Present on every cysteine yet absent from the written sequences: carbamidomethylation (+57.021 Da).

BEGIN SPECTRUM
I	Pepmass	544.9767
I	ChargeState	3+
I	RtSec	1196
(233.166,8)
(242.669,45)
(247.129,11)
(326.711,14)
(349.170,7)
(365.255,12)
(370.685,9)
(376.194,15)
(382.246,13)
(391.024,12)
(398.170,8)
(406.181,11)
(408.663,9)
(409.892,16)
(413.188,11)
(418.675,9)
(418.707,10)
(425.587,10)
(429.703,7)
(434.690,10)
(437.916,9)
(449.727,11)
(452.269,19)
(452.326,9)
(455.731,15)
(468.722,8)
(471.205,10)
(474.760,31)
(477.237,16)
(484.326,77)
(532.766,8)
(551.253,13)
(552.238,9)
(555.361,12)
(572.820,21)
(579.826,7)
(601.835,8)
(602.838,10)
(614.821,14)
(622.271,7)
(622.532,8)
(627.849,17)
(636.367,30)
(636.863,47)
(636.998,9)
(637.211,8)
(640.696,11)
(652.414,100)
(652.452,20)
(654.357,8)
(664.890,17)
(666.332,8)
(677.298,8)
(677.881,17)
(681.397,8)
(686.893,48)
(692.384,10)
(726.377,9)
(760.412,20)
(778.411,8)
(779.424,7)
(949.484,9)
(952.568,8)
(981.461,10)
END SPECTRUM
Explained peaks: y7++ 474.760, y10++ 636.367, y11++ 686.893, y12++ 760.412, y10-NH3++ 627.849, y11-H2O++ 677.881, a2 233.166
Best match: IFTPLLHHIEREK
Estimated confidence: 90%
Modifications: none; Calculated monoisotopic mass: 1631.9148 Da; Mass error: -4.0 ppm; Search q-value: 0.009; Measured neutral mass: 1631.908 Da; Order taken from the database: P4-L6, H7-K13

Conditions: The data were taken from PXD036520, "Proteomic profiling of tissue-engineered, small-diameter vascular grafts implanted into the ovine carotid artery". Species: Ovis aries. Proteolytic enzyme: trypsin. The measurements were made on timsTOF Pro.